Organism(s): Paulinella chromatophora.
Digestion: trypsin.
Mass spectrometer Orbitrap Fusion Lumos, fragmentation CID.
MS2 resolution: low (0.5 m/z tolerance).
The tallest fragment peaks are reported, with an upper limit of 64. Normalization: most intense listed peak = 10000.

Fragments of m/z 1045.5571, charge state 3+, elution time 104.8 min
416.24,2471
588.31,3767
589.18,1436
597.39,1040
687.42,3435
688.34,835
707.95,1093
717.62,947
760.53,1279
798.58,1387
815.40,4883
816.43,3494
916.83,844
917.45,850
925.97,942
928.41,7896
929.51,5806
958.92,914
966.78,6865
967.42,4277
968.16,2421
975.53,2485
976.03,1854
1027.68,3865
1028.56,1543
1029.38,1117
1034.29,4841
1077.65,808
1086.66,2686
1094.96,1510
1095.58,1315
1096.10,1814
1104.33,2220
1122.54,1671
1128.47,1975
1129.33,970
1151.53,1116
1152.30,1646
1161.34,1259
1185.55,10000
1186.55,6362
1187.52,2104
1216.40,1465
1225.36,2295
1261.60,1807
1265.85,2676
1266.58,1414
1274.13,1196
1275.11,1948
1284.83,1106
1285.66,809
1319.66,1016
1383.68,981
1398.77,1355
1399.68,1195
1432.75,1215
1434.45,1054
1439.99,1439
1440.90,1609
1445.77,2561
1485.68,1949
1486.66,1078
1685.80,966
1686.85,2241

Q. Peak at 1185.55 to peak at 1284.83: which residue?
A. The gap comes to 99.28. The residue that fits is valine (V), residue mass 99.07.

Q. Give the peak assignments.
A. 416.24 y4, 588.31 y6 +GD, 687.42 y7 +V, 815.40 y8 +Q, 928.41 y9 +L, 1027.68 y10 +V, 1128.47 y11 +T, 1185.55 y12 +G, 1284.83 y13 +V, 1398.77 y14 +N, 1485.68 y15 +S, 1685.80 y17 +SI, 1122.54 y20(2+) +K(tmt)SI, 1261.60 y22(2+) +YD, 1383.68 y24(2+) +ED, 1439.99 y25(2+) +I, 925.97 b14(2+), 975.53 b15(2+) +V, 1104.33 b18(2+) +GTV, 1274.13 b21(2+) +LQV, 1319.66 b9-NH3, 1432.75 b10-NH3, 1151.53 b19-H2O(2+), 589.18 y6 isotope, 688.34 y7 isotope, 929.51 y9 isotope, 1028.56 y10 isotope, 1129.33 y11 isotope, 1186.55 y12 isotope, 1285.66 y13 isotope, 1399.68 y14 isotope, 1486.66 y15 isotope

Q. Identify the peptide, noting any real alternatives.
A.
1. QQIEDYDK(tmt)SISISNVGTVLQVGDGIAR (confidence 99%)

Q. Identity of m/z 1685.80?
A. The peak at m/z 1685.80 is y17: the last 17 residues (SISNVGTVLQVGDGIAR), charge 1+.

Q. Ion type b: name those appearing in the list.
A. b14, b15, b18 and b21.

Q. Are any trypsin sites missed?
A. missed=1; after K8.

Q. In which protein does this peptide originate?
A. ATP synthase subunit alpha (atpA, B1X3Y6), residues 15 to 41.